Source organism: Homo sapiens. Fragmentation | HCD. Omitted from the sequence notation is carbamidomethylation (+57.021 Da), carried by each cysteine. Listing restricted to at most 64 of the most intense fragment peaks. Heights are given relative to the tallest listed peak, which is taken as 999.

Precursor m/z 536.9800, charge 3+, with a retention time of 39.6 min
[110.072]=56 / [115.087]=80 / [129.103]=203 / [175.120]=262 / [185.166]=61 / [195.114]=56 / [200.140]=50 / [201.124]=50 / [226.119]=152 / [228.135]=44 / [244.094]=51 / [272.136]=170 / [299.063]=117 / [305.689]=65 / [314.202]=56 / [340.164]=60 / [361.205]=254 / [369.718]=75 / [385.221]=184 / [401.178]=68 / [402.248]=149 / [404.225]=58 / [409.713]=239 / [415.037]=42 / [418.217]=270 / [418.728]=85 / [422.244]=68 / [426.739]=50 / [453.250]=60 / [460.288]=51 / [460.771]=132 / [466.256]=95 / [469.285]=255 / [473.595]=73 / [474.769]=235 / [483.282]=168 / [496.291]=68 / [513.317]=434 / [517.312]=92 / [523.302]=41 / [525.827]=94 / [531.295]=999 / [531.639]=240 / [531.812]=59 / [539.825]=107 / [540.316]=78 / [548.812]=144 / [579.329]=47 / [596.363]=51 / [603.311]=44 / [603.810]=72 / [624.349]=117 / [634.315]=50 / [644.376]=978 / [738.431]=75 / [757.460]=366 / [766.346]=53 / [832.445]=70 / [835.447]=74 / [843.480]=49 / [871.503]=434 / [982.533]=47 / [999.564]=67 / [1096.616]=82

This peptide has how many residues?
The peptide is 13 residues long.

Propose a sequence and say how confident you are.
RDLKPQNLLINER, 0.99

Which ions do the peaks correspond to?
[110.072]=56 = ? / [115.087]=80 = ? / [129.103]=203 = ? / [175.120]=262 = y1+ / [185.166]=61 = ? / [195.114]=56 = ? / [200.140]=50 = NL-CO internal / [201.124]=50 = ? / [226.119]=152 = PQ internal / [228.135]=44 = NL internal / [244.094]=51 = NE internal / [272.136]=170 = b2+ / [299.063]=117 = ? / [305.689]=65 = b5++ / [314.202]=56 = ? / [340.164]=60 = PQN internal / [361.205]=254 = b6-NH3++ / [369.718]=75 = b6++ / [385.221]=184 = b3+ / [401.178]=68 = y3-NH3+ / [402.248]=149 = ? / [404.225]=58 = ? / [409.713]=239 = ? / [415.037]=42 = ? / [418.217]=270 = ? / [418.728]=85 = ? / [422.244]=68 = ? / [426.739]=50 = b7++ / [453.250]=60 = PQNL internal / [460.288]=51 = ? / [460.771]=132 = ? / [466.256]=95 = ? / [469.285]=255 = ? / [473.595]=73 = ? / [474.769]=235 = b8-NH3++ / [483.282]=168 = b8++ / [496.291]=68 = b4-NH3+ / [513.317]=434 = b4+ / [517.312]=92 = ? / [523.302]=41 = ? / [525.827]=94 = ? / [531.295]=999 = y4+ / [531.639]=240 = ? / [531.812]=59 = ? / [539.825]=107 = b9++ / [540.316]=78 = ? / [548.812]=144 = y9++ / [579.329]=47 = ? / [596.363]=51 = b10++ / [603.311]=44 = ? / [603.810]=72 = ? / [624.349]=117 = ? / [634.315]=50 = ? / [644.376]=978 = y5+ / [738.431]=75 = b6+ / [757.460]=366 = y6+ / [766.346]=53 = ? / [832.445]=70 = ? / [835.447]=74 = b7-NH3+ / [843.480]=49 = ? / [871.503]=434 = y7+ / [982.533]=47 = y8-NH3+ / [999.564]=67 = y8+ / [1096.616]=82 = y9+

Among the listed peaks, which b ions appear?
b2, b3, b4, b5, b6, b7, b8, b9 and b10.

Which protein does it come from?
Cyclin-dependent kinase 18 (CDK18, Q07002), residues 264 to 276; it is shared, with other genes numbering 1.